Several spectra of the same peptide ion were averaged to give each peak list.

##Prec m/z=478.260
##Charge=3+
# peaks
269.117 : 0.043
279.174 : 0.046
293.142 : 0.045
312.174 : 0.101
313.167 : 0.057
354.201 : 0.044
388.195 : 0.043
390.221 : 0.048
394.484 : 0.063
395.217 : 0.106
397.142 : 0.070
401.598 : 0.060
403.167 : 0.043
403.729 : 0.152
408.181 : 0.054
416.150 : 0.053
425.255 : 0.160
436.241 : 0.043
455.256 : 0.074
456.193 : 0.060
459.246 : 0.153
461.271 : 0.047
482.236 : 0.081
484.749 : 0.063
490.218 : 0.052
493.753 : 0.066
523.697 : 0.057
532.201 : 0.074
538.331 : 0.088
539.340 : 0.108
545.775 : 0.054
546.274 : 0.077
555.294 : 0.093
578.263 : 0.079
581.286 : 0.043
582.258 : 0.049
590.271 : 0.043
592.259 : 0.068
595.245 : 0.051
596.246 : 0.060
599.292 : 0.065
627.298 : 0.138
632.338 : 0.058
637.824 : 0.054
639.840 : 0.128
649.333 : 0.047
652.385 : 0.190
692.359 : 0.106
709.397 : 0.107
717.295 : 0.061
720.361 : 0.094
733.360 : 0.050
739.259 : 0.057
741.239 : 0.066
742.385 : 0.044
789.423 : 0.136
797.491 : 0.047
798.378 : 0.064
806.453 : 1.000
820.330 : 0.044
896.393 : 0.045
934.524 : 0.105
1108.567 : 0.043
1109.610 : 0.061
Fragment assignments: 806.45: y7, 652.39: y5, 425.26: y3, 459.25: y8-NH3(2+), 403.73: y7(2+), 627.30: b7, 789.42: y7-NH3, 639.84: y12(2+), 709.40: y6, 395.22: y7-NH3(2+), 312.17: y2, 538.33: y4, 546.27: y10-NH3(2+), 632.34: int. PGNIIH, 545.78: y10-H2O(2+), 1108.57: y10, 269.12: int. PGN
Best hit: GPGISSQPGNIIHR
Probability correct: 0.99
Cleavages seen: 8 of 13
Order taken from the database: G1-P2, G3-I4, S5-Q7, H13-R14

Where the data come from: The sample derives from Zea mays. Which fragmentation method? CID.